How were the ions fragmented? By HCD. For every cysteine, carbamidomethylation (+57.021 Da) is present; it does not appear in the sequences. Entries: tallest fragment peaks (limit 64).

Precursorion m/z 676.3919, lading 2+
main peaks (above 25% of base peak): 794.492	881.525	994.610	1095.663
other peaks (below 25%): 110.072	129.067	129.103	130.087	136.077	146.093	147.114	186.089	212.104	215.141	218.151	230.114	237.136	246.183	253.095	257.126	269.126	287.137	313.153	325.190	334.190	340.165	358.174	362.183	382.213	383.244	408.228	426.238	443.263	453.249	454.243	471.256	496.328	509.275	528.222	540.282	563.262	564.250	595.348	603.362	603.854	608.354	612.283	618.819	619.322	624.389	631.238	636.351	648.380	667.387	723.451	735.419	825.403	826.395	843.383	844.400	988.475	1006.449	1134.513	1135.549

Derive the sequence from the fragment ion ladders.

The uncharged mass of the precursor at m/z 676.3919 (2+) is 1350.769 Da.

y series, read from the C-terminus, beginning at water plus a proton (19.018):
y1 147.114: +128.096 = K
y2 246.183: +99.069 = V
y3 383.244: +137.061 = H
y4 496.328: +113.084 = L/I
y5 624.389: +128.061 = Q
y6 723.451: +99.062 = V
y7 794.492: +71.041 = A
y8 881.525: +87.033 = S
y9 994.610: +113.085 = L/I
y10 1095.663: +101.053 = T
The whole peptide (MH+) lies 256.11 above the last y ion, matching perhaps Q + Q

b ions read from the N-terminal end; the starting point is a proton (1.007):
b? 129.067: +128.060 = a gap consistent with Q, or A + G
b? 257.126: +128.059 = Q
b? 358.174: +101.048 = T
b? 471.256: +113.082 = L/I

These singly charged ions give only part of the sequence: <gap 128.060>QTLSAVQLHVK. L = Leu or Ile.

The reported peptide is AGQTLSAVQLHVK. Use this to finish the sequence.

128.060 Da is AG, whose residues add up to 128.059.
Its calculated mass is 1350.762 Da, and the precursor gives 1350.769.

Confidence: confident, 99%
Explained peaks: immonium H (110.07); b2 (129.07); y1-H2O (129.10); y1-NH3 (130.09); y1 (147.11); int. GQ (186.09); int. QT-H2O (212.10); int. TL (215.14); int. QT (230.11); int. HV (237.14); y2 (246.18); b3 (257.13); int. GQT-H2O (269.13); int. GQT (287.14); b4-H2O (340.17); b4 (358.17); y3 (383.24); a5 (443.26); b5-H2O (453.25); b5 (471.26); y4 (496.33); b6-H2O (540.28); y11-H2O^2+ (603.36); y11-NH3^2+ (603.85); y5 (624.39); precursor-H2O^2+ (667.39); y6 (723.45); y7 (794.49); y8 (881.53); y9 (994.61); y10 (1095.66)